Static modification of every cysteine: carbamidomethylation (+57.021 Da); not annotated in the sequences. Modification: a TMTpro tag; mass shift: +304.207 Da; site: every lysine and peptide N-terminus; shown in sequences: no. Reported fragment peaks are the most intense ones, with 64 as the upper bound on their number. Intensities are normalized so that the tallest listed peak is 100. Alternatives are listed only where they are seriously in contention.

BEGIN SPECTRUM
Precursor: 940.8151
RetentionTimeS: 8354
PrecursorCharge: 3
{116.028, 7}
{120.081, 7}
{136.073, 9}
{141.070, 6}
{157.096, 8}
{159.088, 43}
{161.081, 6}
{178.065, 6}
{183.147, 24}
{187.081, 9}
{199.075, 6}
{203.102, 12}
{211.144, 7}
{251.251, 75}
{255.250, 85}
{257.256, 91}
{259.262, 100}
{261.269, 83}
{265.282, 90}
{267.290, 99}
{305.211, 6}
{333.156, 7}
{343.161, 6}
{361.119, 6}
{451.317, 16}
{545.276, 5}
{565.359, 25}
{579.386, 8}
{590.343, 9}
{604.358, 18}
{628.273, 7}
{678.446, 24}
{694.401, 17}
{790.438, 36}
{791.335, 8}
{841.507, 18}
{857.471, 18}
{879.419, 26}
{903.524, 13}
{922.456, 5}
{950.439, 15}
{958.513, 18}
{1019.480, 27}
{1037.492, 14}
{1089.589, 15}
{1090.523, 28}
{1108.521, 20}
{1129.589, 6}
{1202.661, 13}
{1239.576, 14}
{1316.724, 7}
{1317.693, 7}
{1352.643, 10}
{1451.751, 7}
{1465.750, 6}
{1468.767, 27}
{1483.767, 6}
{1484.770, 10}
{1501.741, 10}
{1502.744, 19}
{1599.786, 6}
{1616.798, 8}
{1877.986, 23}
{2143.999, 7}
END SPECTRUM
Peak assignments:
m/z 451.317: y_1+
m/z 565.359: y_2+
m/z 678.446: y_3+
m/z 841.507: y_4+
m/z 1129.589: y_6+
m/z 1468.767: y_9+
m/z 590.343: b_3+
m/z 879.419: b_5+
m/z 950.439: b_6+
m/z 1037.492: b_7+
m/z 1108.521: b_8+
m/z 1239.576: b_9+
m/z 1352.643: b_10+
m/z 1451.751: y_9-NH3+
m/z 1019.480: b_7-H2O+
m/z 1090.523: b_8-H2O+
m/z 922.456: a_6+
m/z 628.273: int PLECQ
m/z 791.335: int PLECQY
m/z 136.073: imm(Y)
m/z 305.211: tag ion
Hits:
* VGECEASAMLPLECQYLNK, almost certain, 99%
Theoretical neutral mass: 2819.4153 Da
Precursor mass error: +2.9 ppm
Intensity explained: 23%
Bond coverage: 12 of 18
Order not shown by the fragments: V1-E3, C4-E5, P11-E13, C14-Q15

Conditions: In terms of species, the sample is from Cricetulus griseus. Recorded for this sample: run type: fraction series; strain: CHO-K1 GS; material: cells; extract: tryptic peptides, high pH reversed-phase fraction; fraction: fraction 3. Protease: trypsin. MS used: timsTOF Pro.